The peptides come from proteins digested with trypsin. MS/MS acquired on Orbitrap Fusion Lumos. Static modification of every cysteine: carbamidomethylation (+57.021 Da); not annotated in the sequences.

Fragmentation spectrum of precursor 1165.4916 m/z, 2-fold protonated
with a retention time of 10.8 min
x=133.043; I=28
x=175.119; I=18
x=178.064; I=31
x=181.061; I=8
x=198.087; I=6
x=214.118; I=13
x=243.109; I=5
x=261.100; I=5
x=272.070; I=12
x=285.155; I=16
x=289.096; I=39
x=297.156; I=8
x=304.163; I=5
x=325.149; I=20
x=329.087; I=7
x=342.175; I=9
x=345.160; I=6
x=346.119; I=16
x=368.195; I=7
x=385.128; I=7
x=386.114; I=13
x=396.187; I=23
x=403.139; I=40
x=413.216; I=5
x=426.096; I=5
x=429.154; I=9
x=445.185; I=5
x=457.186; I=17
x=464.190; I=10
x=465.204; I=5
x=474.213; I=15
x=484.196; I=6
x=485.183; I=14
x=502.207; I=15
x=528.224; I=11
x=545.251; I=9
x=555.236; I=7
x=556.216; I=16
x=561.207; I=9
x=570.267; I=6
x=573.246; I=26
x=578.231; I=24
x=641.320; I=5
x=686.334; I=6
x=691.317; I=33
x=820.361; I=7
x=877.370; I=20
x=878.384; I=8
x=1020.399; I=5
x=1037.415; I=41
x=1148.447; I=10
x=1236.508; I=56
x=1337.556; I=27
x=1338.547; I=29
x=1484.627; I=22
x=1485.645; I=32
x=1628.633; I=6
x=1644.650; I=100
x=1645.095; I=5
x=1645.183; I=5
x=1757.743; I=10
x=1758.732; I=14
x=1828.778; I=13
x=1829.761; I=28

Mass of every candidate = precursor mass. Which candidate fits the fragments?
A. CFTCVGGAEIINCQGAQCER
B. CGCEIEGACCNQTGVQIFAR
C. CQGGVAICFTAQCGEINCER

CQGGVAICFTAQCGEINCER, listed as C. Per candidate, the matched b and y ions number 3 for A, 1 for B and 19 for C.

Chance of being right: 0.99
Ion assignments:
175.119	y1 +R
304.163	y2 +E
464.190	y3 +C
578.231	y4 +N
691.317	y5 +I
820.361	y6 +E
1037.415	y8 +CG
1236.508	y10 +AQ
1337.556	y11 +T
1484.627	y12 +F
1644.650	y13 +C
1757.743	y14 +I
1828.778	y15 +A
289.096	b2 +CQ
346.119	b3 +G
403.139	b4 +G
502.207	b5 +V
573.246	b6 +A
686.334	b7 +I
561.207	y4-NH3
1020.399	y8-NH3
1148.447	y9-NH3
272.070	b2-NH3
329.087	b3-NH3
385.128	b4-H2O
386.114	b4-NH3
484.196	b5-H2O
485.183	b5-NH3
555.236	b6-H2O
556.216	b6-NH3
133.043	a1
261.100	a2
474.213	a5
545.251	a6
214.118	internal GGV
243.109	internal QGG
285.155	internal GGVA
342.175	internal QGGV
345.160	internal AIC
1758.732	y14 13C